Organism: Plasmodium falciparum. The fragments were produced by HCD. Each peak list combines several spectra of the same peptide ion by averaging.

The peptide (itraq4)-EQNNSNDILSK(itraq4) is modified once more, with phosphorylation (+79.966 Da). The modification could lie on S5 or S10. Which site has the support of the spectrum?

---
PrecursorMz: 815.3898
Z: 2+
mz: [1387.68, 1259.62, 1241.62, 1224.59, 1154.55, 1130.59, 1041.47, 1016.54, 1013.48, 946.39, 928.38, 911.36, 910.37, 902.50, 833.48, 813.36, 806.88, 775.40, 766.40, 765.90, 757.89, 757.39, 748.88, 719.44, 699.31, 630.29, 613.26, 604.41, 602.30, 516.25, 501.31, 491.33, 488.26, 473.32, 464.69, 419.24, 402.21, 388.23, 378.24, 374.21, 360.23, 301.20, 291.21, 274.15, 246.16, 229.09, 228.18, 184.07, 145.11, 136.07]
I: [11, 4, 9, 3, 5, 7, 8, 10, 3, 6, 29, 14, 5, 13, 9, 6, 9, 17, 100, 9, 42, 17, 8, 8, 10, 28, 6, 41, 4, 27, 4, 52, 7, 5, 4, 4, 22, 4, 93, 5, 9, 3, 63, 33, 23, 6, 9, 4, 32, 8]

Ion evidence (y2 at 378.24, y3 at 491.33 and y4 at 604.41) fits S5, not S10. Modification site S5, peptide (itraq4)-EQNNS(ph)NDILSK(itraq4).

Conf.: 0.99
Peak assignments: 145.11 tag ion, 229.09 int NN, 246.16 a1, 274.15 b1, 291.21 y1, 360.23 y2-H2O, 374.21 a2, 378.24 y2, 402.21 b2, 473.32 y3-H2O, 488.26 a3, 491.33 y3, 516.25 b3, 602.30 a4, 604.41 y4, 613.26 b4-NH3, 630.29 b4, 699.31 b5-H3PO4, 719.44 y5, 766.40 parent-H3PO4 2+, 806.88 parent-NH3 2+, 813.36 b6-H3PO4, 833.48 y6, 902.50 y7-H3PO4, 928.38 b7-H3PO4, 1016.54 y8-H3PO4, 1041.47 b8-H3PO4, 1130.59 y9-H3PO4, 1154.55 b9-H3PO4